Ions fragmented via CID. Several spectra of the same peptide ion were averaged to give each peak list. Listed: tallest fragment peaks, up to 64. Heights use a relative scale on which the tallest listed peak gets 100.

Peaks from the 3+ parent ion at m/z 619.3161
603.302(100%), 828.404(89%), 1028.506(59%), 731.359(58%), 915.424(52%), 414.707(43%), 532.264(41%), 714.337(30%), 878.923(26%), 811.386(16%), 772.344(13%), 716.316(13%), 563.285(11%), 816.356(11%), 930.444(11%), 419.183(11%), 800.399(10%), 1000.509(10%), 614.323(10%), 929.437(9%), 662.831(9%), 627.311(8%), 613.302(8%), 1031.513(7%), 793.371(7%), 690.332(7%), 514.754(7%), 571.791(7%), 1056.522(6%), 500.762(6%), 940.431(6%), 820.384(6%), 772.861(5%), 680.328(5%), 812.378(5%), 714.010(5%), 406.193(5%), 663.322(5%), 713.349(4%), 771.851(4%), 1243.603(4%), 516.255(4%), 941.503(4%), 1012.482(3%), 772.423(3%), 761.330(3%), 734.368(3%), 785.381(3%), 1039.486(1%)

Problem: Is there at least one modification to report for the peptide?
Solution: No reportable modification.

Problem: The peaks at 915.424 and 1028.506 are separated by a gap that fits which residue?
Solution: Gap: 113.082 | Match: leucine or isoleucine (L/I) | Residue mass: 113.084

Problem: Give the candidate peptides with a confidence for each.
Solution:
1. VTLYHWDLPQALEDR - secure

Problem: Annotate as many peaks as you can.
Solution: 406.193 y7-NH3^2, 414.707 y7^2, 419.183 y3, 514.754 b8^2, 532.264 y4, 563.285 b9^2, 603.302 y5, 613.302 precursor-H2O^3, 614.323 b5, 627.311 b10^2, 662.831 b11^2, 663.322 b11^2 13C, 690.332 y11^2, 713.349 y6-H2O, 714.337 y6-NH3, 731.359 y6, 771.851 y12^2, 800.399 b6, 811.386 y7-NH3, 812.378 y7-NH3 13C, 828.404 y7, 878.923 y14^2, 915.424 b7, 941.503 y8, 1000.509 a8, 1028.506 b8, 1039.486 y9-NH3, 1056.522 y9

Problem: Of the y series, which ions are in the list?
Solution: y3, y4, y5, y6, y7, y8, y9, y11, y12 and y14.